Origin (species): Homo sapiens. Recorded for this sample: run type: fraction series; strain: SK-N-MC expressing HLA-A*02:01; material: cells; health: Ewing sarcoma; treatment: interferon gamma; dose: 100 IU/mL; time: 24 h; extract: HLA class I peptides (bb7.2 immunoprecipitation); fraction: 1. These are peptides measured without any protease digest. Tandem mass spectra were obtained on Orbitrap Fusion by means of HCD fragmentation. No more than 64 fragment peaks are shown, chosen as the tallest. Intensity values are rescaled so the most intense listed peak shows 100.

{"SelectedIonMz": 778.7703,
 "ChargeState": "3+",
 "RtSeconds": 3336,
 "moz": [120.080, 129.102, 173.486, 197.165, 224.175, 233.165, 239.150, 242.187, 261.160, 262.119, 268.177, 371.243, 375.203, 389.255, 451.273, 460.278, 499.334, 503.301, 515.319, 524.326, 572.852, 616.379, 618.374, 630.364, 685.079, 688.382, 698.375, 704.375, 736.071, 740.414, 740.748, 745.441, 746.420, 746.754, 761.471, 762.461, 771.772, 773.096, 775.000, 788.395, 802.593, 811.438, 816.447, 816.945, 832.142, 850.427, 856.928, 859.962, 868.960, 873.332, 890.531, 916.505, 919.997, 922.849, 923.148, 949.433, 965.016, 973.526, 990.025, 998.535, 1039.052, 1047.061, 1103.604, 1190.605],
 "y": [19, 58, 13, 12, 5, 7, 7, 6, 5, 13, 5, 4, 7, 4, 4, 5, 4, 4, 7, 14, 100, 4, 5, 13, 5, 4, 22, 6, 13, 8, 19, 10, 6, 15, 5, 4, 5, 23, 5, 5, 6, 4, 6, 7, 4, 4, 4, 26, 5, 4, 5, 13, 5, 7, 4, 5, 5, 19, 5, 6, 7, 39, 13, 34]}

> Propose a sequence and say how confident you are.
KLFNLSKEDDVRQYVVRKP
Confidence: confident, 99%
Could also be: none found

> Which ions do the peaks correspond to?
120.080 (imm. F), 224.175 (b2-H2O), 233.165 (internal-LF-CO), 242.187 (b2), 261.160 (internal-LF), 262.119 (internal-FN), 371.243 (b3-H2O), 375.203 (internal-LFN), 389.255 (b3), 499.334 (y4), 503.301 (b4), 572.852 (y9^2+), 616.379 (b5), 630.364 (y10^2+), 698.375 (y17^3+), 736.071 (y18^3+), 761.471 (y6), 773.096 (prec-NH3^3+), 816.447 (y13^2+), 816.945 (y13^2+ iso1), 859.962 (y14^2+), 868.960 (b14^2+), 916.505 (y15^2+), 965.016 (y16-NH3^2+), 973.526 (y16^2+), 1047.061 (y17^2+), 1103.604 (y18^2+), 1190.605 (b10)